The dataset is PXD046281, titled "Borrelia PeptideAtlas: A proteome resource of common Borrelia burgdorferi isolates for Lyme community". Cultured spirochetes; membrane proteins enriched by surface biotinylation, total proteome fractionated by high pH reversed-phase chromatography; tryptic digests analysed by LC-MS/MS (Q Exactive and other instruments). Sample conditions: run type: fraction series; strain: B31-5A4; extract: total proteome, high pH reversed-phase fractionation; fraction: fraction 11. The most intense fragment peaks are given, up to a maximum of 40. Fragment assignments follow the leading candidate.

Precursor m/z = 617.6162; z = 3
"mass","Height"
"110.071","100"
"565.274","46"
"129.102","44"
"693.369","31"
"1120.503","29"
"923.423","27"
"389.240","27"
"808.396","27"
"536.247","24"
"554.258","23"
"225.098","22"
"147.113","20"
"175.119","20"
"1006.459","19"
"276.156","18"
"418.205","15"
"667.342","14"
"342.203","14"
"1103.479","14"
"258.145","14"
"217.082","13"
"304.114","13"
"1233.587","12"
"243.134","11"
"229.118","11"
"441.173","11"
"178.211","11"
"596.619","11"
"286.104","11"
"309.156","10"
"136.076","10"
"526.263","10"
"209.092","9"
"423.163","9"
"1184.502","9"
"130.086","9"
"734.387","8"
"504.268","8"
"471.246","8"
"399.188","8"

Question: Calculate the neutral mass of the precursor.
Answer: Applying (m/z − 1.00728) × 3 yields 1849.827 Da.

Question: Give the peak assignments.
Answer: y1 +R (175.119), y3 +NE (418.205), y4 +F (565.274), y5 +K (693.369), y6 +D (808.396), y7 +D (923.423), y9 +NM[Oxidation] (1184.502), b2 +HS (225.098), b4 +ES (441.173), b5 +L (554.258), b6 +L (667.342), y8-CH4SO (1006.459), y9-CH4SO (1120.503), y10-CH4SO (1233.587), b4-H2O (423.163), b5-H2O (536.247), a5 (526.263), internal-SE (217.082), internal-SES-H2O (286.104), internal-SES (304.114), imm. H (110.071)

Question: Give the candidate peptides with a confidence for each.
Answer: HSESLLNM[Oxidation]DDKFNER
Assignment confidence: very high, 99%
Next best: none found

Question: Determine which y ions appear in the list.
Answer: y1, y3, y4, y5, y6, y7 and y9.